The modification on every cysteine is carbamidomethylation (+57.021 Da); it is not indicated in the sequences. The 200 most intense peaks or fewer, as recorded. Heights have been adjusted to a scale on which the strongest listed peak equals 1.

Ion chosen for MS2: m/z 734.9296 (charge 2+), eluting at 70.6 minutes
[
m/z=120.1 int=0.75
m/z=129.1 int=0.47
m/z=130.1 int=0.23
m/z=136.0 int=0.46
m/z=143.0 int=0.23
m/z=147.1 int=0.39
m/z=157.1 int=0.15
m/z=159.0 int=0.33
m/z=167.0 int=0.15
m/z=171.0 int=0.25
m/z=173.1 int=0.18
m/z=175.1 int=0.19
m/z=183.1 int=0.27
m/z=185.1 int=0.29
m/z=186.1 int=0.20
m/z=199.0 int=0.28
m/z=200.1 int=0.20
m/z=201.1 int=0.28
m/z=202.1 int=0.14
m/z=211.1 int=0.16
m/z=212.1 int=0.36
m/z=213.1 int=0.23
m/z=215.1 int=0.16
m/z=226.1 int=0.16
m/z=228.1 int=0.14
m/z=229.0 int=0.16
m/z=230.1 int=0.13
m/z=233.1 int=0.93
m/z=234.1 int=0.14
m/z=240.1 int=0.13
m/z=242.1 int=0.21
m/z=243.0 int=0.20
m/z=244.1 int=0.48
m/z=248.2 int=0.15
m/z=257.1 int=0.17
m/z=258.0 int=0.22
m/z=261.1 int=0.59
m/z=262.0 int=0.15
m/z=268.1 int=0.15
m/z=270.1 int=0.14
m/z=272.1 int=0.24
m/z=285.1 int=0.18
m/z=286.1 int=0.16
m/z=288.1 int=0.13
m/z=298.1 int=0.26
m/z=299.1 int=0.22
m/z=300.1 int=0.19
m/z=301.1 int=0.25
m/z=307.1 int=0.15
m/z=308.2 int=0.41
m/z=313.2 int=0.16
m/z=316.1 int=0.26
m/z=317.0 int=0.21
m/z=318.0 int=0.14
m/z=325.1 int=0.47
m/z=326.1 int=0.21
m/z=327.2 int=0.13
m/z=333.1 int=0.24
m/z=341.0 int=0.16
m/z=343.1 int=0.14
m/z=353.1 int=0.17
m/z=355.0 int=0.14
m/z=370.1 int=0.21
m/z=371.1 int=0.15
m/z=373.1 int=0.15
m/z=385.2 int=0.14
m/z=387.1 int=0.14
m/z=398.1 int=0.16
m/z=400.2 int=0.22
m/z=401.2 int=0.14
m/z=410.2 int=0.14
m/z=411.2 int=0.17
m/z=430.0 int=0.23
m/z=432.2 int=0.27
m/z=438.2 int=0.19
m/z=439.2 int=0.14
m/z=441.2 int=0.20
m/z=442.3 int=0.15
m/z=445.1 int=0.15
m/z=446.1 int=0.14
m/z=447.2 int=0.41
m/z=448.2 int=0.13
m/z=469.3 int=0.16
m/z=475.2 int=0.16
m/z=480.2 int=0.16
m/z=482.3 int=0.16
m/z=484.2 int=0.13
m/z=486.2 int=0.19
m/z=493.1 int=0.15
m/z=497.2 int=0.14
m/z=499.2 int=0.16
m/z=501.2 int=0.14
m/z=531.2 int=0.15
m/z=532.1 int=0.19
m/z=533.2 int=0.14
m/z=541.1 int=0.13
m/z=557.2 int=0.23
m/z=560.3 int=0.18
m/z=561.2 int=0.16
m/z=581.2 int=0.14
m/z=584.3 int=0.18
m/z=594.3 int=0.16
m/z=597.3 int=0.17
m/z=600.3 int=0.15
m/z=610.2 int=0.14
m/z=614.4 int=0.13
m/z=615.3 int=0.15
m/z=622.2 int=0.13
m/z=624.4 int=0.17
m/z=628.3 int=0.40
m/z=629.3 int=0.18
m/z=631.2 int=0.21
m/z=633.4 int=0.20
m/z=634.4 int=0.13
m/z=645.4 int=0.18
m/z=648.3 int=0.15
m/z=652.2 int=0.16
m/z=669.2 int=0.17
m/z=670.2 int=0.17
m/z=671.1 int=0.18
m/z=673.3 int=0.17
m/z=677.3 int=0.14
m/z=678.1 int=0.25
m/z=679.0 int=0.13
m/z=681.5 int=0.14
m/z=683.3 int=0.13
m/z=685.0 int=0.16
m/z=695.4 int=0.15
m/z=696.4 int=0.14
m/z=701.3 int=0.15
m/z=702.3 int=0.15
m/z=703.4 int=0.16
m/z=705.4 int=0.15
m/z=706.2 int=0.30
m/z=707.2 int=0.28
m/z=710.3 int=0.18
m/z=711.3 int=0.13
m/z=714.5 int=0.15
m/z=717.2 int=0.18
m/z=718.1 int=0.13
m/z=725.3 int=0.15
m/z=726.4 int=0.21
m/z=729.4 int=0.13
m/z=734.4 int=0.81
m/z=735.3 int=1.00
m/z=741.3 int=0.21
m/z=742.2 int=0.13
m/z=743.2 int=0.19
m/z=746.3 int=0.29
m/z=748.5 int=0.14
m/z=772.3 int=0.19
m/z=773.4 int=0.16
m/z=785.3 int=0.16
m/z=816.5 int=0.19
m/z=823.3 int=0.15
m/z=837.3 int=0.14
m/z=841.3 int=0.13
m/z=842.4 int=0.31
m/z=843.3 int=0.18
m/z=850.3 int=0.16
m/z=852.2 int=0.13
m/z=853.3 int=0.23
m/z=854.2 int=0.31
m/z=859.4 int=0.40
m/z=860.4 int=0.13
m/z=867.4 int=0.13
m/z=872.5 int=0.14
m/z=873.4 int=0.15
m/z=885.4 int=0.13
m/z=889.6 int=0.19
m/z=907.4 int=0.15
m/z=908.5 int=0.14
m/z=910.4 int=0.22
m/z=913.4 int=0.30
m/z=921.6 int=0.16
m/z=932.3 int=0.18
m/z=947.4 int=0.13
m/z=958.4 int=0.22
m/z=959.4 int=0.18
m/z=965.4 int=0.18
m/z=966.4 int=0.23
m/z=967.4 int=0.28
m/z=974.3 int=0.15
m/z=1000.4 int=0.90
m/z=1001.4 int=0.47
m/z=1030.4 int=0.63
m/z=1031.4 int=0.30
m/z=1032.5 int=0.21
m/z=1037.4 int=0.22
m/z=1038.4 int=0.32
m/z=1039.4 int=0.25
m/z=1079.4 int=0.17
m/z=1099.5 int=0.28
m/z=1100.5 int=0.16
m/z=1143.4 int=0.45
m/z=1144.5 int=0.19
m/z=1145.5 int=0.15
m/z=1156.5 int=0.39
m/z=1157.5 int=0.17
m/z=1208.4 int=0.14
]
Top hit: LAQGVSATLAALTPR (prob. 99%)
Modifications: none
Chemical formula: C64H113N19O20
Monoisotopic mass: 1467.8409 Da
Mass error: +2.5 ppm
Explained intensity: 16%
Bond coverage: 13 of 14
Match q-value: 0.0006
Order not shown by the fragments: L1-A2
Ions assigned:
157.1	a(2) or y(1)-H2O
167.0	b(2)-H2O
175.1	y(1)
185.1	b(2)
272.1	y(2)
285.1	a(3)
313.2	b(3)
353.1	b(4)-NH3
370.1	b(4)
373.1	y(3)
486.2	y(4)
557.2	y(5)
628.3	y(6)
629.3	y(6) isotope
710.3	b(8)-H2O
741.3	y(7)
742.2	y(7) isotope
841.3	b(9)
842.4	y(8)
843.3	y(8) isotope
913.4	y(9)
965.4	b(11)-H2O
1000.4	y(10)
1001.4	y(10) isotope
1099.5	y(11)
1100.5	y(11) isotope
1156.5	y(12)
1157.5	y(12) isotope

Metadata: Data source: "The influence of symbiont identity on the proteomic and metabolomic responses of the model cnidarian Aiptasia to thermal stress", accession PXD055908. The sample derives from Exaiptasia diaphana. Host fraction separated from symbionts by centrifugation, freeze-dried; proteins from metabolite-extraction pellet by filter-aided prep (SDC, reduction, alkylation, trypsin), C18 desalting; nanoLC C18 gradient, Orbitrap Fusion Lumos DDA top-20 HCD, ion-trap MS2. Experimental condition: material: host tissue fraction (symbionts removed). Protein cleavage by trypsin. The instrument was Orbitrap Fusion Lumos, and the fragmentation method was HCD. The fragment scans are low resolution (about ±0.5 m/z).